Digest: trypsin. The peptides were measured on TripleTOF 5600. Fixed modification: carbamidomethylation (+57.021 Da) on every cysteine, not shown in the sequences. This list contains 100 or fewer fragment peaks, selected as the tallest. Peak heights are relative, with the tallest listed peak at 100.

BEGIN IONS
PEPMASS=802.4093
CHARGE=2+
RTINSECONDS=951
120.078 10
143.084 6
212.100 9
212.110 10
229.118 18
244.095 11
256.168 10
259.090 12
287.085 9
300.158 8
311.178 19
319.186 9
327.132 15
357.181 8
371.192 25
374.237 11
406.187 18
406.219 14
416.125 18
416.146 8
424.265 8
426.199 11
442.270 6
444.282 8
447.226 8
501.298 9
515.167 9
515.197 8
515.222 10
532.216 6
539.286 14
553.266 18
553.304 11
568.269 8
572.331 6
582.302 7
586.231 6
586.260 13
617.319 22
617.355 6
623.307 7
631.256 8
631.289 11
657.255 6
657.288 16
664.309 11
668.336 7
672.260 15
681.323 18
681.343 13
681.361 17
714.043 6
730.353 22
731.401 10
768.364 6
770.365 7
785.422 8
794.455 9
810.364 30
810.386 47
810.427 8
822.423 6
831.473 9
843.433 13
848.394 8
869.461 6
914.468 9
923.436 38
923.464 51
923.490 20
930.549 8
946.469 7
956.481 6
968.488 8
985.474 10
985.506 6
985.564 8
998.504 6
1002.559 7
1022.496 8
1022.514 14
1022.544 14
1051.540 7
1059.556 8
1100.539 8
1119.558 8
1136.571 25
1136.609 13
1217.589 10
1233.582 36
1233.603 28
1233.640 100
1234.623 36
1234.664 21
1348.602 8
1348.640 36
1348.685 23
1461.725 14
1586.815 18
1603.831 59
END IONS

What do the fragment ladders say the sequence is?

The precursor is at m/z 802.4093, its charge is 2+, and its neutral mass is 1602.804 Da.

y series, reading in from the C-terminus, initial value water plus a proton (19.018):
y ion 553.266: +534.248 = unidentified residues
y ion 681.323: +128.057 = Q
y ion 810.364: +129.041 = E
y ion 923.464: +113.100 = L/I
y ion 1022.514: +99.050 = V
y ion 1136.571: +114.057 = N
y ion 1233.640: +97.069 = P
MH+ - last y ion: 370.17 = unidentified residues

The b ladder begins at 1.007 (a proton) and is read from the N-terminus:
b2 143.084: +142.077 = possibly A + A
b3 256.168: +113.084 = L/I
b4 371.192: +115.024 = D
b ion 681.361: +310.169 = unidentified residues
b ion 794.455: +113.094 = L/I
b ion 923.490: +129.035 = E
b ion 1051.540: +128.050 = Q
Going from the last b ion to the whole peptide (MH+ minus water): 534.26 = unidentified residues

Putting the steps together: [gap 142.077]LDPNVLEQ[gap 534.248]. This is not a full sequence. Mass does not tell L from I, so L stands for either.

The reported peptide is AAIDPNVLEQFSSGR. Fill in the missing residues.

142.077 = AA (calculated 142.074)
534.248 = FSSGR (calculated 534.255)
Calculated mass 1602.800 Da; observed 1602.804 Da.

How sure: 0.99
Fragment ions: imm F at 120.078 | b2 at 143.084 | b3 at 256.168 | internal-AID at 300.158 | internal-DPN at 327.132 | b4 at 371.192 | internal-DPNV at 426.199 | y5 at 553.266 | y11^2 at 617.319 | y6-17 at 664.309 | y6 at 681.323 | b7 at 681.361 | b8 at 794.455 | y7 at 810.364 | y8 at 923.464 | b9 at 923.490 | y9 at 1022.514 | b10 at 1051.540 | y10-17 at 1119.558 | y10 at 1136.571 | y11 at 1233.640 | y12 at 1348.640 | y13 at 1461.725